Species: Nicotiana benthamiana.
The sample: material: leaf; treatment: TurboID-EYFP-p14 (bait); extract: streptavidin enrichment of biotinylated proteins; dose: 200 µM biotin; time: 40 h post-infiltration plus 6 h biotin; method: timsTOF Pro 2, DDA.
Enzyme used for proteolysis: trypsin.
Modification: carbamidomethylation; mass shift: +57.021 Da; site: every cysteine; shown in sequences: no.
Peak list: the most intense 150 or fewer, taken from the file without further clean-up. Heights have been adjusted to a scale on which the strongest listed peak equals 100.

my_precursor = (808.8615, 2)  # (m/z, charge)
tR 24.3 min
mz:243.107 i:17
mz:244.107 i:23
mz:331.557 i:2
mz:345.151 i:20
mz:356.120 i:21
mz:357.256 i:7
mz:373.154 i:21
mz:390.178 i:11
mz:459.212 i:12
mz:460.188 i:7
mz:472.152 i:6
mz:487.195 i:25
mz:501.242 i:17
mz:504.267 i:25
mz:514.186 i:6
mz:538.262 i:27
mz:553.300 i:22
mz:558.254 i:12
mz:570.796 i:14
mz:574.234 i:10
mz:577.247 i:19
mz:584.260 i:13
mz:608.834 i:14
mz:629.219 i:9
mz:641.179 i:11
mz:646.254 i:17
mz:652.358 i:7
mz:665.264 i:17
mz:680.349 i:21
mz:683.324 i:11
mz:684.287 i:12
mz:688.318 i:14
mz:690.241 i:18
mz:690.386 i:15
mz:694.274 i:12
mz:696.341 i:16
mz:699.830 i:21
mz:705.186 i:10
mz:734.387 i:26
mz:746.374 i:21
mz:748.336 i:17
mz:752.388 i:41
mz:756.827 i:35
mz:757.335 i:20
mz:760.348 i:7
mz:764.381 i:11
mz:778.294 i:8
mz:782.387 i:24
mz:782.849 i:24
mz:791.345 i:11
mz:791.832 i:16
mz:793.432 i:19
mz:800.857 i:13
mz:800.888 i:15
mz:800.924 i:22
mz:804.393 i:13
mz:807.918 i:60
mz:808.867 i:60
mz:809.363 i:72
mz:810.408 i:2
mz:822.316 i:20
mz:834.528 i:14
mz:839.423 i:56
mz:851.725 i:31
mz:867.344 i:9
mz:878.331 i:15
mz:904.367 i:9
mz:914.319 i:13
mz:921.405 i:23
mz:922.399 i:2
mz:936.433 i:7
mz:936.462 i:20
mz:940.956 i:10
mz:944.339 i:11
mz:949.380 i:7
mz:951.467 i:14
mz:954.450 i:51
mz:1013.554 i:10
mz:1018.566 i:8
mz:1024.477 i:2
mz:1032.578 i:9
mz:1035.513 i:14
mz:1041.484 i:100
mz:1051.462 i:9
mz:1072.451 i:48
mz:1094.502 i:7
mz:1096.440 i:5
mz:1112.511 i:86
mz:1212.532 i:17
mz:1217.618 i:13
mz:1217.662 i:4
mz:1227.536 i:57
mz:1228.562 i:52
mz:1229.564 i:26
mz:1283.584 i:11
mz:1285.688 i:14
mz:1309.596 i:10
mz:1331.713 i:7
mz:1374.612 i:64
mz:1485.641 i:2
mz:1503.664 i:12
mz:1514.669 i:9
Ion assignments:
y(4): 504.267
y(6) +TF: 752.388
y(7) +S: 839.423
y(8) +D: 954.450
y(9) +S: 1041.484
y(10) +A: 1112.511
y(11) +D: 1227.536
y(12) +F: 1374.612
b(2) +NQ: 243.107
b(3) +F: 390.178
b(7): 778.294
y(6)-H2O: 734.387
y(8)-H2O: 936.433
y(10)-H2O: 1094.502
y(13)-NH3: 1485.641
b(3)-NH3: 373.154
b(4)-H2O: 487.195
b(6)-NH3: 646.254
Assignment: NQFDASDSTFSLER, near certain, 99%
Modifications: none
Precursor error: -1.8 ppm
Cleavages seen: 8 of 13
Protein match: Ethylene-insensitive protein 2 (LOC104233577, A0A1U7XEA4)
Residues whose order the peaks leave open: N1-Q2, T9-F10, S11-R14